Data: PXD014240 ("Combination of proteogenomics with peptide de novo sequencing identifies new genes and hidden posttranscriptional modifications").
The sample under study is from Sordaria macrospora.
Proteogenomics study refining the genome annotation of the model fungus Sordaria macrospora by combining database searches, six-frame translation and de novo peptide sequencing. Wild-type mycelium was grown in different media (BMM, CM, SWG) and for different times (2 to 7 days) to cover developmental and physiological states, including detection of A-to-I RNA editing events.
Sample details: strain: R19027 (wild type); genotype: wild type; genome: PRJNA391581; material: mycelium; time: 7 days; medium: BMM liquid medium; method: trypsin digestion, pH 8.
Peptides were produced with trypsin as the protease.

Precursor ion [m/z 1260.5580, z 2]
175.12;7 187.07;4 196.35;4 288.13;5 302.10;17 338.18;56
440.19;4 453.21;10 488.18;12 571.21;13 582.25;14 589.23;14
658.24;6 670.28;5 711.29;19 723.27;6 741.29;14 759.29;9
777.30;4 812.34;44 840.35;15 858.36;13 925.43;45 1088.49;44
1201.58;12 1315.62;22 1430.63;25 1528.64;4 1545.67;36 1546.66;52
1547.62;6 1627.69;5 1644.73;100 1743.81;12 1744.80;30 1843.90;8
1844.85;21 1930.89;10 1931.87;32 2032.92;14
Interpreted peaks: 175.12 y1 +R, 338.18 y2 +Y, 453.21 y3 +D, 582.25 y4 +E, 711.29 y5 +E, 812.34 y6 +T, 925.43 y7 +L, 1088.49 y8 +Y, 1201.58 y9 +L, 1315.62 y10 +N, 1430.63 y11 +D, 1545.67 y12 +D, 1644.73 y13 +V, 1743.81 y14 +V, 1844.85 y15 +T, 1931.87 y16 +S, 2032.92 y17 +T, 302.10 b3 +DGE, 488.18 b4 +W, 589.23 b5 +T, 777.30 b7 +ST, 1528.64 y12-NH3, 1627.69 y13-NH3, 571.21 b5-H2O, 658.24 b6-H2O, 759.29 b7-H2O, 858.36 b8-H2O, 187.07 internal-GE, 288.13 internal-WT
Best candidate: DGEWTSTVVDDNLYLTEEDYR
P(correct): 99%
Mods: none
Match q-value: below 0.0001
Protein: Calpain catalytic domain-containing protein (SMACR_04079, A0A8S8ZMG9)
Neutral mass: 2519.101 Da